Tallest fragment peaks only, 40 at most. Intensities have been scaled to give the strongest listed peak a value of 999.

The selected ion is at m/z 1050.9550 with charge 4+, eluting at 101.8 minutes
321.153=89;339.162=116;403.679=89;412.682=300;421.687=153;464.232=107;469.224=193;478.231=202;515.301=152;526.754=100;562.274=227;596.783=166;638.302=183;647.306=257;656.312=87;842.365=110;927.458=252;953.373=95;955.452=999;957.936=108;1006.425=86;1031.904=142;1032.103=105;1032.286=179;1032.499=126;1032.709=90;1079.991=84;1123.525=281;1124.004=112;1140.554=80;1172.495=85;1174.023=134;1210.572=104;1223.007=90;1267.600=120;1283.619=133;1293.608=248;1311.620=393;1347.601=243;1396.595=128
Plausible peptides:
1. SRGEHSSTLPASTPSYTSGTSPTSLSSLEEDS(ph)DSS(ph)PSRR (20%)
2. SRGEHSSTLPASTPSYTSGTSPTSLSSLEEDSDS(ph)S(ph)PSRR (15%)
3. SRGEHSSTLPASTPSYTSGTSPTS(ph)LSSLEEDSDSS(ph)PSRR (10%)
4. SRGEHSSTLPASTPSYTSGTSPTSLS(ph)SLEEDSDSS(ph)PSRR (10%)
Observed mass: 4199.791 Da
Labelled peaks (top candidate): y_4 (515.30), b_8 (842.37), b_8(2+) (421.69), b_9 (955.45), b_9(2+) (478.23), b_10(2+) (526.75), b_11(2+) (562.27), b_12 (1210.57), b_13 (1311.62), b_13(2+) (656.31), y_8-98 (953.37), y_18-98(2+) (1006.43), y_22-98(2+) (1172.50), y_23-98(2+) (1223.01), y_26-98(2+) (1396.60), b_8-18(2+) (412.68), b_9-18(2+) (469.22), b_12-18(2+) (596.78), b_13-18 (1293.61), b_13-18(2+) (647.31), a_9 (927.46), a_13 (1283.62)

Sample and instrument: Species in the dataset: Macaca mulatta and Rattus norvegicus. Conditions of this sample: material: dorsolateral prefrontal cortex; time: 7 years of age; age group: young; extract: heat-stable fraction, TiO2 phosphopeptide enrichment. The proteins were cleaved with trypsin. Spectra from Q Exactive.